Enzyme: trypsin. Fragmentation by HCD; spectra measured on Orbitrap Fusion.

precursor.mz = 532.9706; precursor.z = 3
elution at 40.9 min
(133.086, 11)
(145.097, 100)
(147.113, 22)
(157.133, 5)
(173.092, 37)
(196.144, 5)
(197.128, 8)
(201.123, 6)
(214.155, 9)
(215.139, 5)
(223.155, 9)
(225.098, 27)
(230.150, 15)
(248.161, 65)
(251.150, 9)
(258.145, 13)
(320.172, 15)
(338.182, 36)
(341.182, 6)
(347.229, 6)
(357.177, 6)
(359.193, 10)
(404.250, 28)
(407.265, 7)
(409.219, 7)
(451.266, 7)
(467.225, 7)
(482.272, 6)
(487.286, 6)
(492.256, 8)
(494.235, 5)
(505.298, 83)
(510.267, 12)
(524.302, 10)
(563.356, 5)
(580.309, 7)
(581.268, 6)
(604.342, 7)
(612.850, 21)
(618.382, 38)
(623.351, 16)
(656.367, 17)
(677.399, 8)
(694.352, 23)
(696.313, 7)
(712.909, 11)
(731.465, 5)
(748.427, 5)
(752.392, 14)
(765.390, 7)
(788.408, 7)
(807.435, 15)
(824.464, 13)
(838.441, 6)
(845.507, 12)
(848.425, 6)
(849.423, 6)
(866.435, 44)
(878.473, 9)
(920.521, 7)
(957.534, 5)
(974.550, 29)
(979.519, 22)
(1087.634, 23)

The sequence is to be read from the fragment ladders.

In neutral form, the 3+ precursor at m/z 532.9706 has a mass of 1595.890 Da.

Reading from the C-terminal end, the y series starts at water plus a proton (19.018):
y1 147.113: +128.095 = K
y2 248.161: +101.048 = T
y3 347.229: +99.068 = V
y4 404.250: +57.021 = G
y5 505.298: +101.048 = T
y6 618.382: +113.084 = L/I
y7 731.465: +113.083 = L/I
y8 845.507: +114.042 = N
y9 974.550: +129.043 = E
y10 1087.634: +113.084 = L/I
Step from the last y ion to MH+: 509.26 = an open gap

Series: b; read from: N-terminus; start: a proton (1.007):
b2 173.092: +172.085 = a gap that fits A + T (order open)
b(n) 510.267: +337.175 = an open gap
b(n) 623.351: +113.084 = L/I
b(n) 752.392: +129.041 = E
b(n) 866.435: +114.043 = N
b(n) 979.519: +113.084 = L/I

Reading, N- to C-terminus: (172.085 Da)(337.175 Da)LENLLTGVTK (unresolved stretches are given as masses). Read L as L or I.

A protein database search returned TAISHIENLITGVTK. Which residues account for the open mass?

The gap of 172.085 is TA, calculated 172.085.
The gap of 337.175 is ISH, calculated 337.175.
The whole peptide comes to 1595.888 Da, against 1595.890 measured.

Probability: 0.99
Peak assignments: 147.113 (y_1), 248.161 (y_2), 347.229 (y_3), 404.250 (y_4), 505.298 (y_5), 618.382 (y_6), 731.465 (y_7), 845.507 (y_8), 974.550 (y_9), 1087.634 (y_10), 612.850 (y_11++), 656.367 (y_12++), 712.909 (y_13++), 748.427 (y_14++), 173.092 (b_2), 510.267 (b_5), 623.351 (b_6), 752.392 (b_7), 866.435 (b_8), 979.519 (b_9), 230.150 (y_2-H2O), 487.286 (y_5-H2O), 604.342 (y_11-NH3++), 492.256 (b_5-H2O), 848.425 (b_8-H2O), 145.097 (a_2), 482.272 (a_5), 838.441 (a_8), 197.128 (int. IT-H2O), 201.123 (int. IS), 215.139 (int. IT), 223.155 (int. HI-CO), 225.098 (int. SH), 251.150 (int. HI), 258.145 (int. TGV), 320.172 (int. ISH-H2O), 338.182 (int. ISH), 357.177 (int. IEN), 359.193 (int. TGVT), 409.219 (int. AISH), 451.266 (int. ISHI), 467.225 (int. SHIE), 494.235 (int. HIEN), 849.423 (b_8-H2O iso1)